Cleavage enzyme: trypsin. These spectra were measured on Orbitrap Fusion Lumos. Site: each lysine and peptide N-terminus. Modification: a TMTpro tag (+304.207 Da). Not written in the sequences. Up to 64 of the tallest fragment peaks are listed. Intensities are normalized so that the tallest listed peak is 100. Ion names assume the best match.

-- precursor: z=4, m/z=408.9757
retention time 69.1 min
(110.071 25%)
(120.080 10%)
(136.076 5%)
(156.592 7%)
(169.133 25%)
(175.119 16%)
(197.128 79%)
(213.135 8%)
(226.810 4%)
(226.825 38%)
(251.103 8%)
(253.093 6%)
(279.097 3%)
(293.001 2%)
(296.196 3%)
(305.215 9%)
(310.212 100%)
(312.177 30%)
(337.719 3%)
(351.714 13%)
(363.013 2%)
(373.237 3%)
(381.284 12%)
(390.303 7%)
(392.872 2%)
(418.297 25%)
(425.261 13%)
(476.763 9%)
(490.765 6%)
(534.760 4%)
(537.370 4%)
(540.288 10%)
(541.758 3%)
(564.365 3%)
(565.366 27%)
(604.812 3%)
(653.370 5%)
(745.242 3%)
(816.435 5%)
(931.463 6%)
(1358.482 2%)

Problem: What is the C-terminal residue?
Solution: That is arginine (R).

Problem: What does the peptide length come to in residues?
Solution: A total of 10 residues.

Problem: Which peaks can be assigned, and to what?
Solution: 175.119 = y(1) +R, 312.177 = y(2) +H, 156.592 = y(2)(2+), 425.261 = y(3) +L, 213.135 = y(3)(2+), 540.288 = y(4) +D, 653.370 = y(5) +L, 816.435 = y(6) +Y, 931.463 = y(7) +D, 534.760 = y(8)(2+) +H, 418.297 = b(1) +L, 565.366 = b(2) +F, 351.714 = b(3)(2+) +H, 490.765 = b(5)(2+) +DY, 604.812 = b(7)(2+) +LD, 390.303 = a(1), 537.370 = a(2), 251.103 = internal-DY-CO, 253.093 = internal-HD, 279.097 = internal-DY, 110.071 = imm(H), 120.080 = imm(F), 136.076 = imm(Y), 305.215 = tag ion

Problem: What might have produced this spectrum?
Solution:
1. LFHDYLDLHR: 0.99

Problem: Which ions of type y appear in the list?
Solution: y1, y2, y3, y4, y5, y6, y7 and y8.

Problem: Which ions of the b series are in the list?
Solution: b1, b2, b3, b5 and b7.

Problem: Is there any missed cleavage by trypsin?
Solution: It has none.

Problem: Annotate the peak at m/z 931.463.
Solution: m/z 931.463 is y(7): the last 7 residues (DYLDLHR), charge 1+.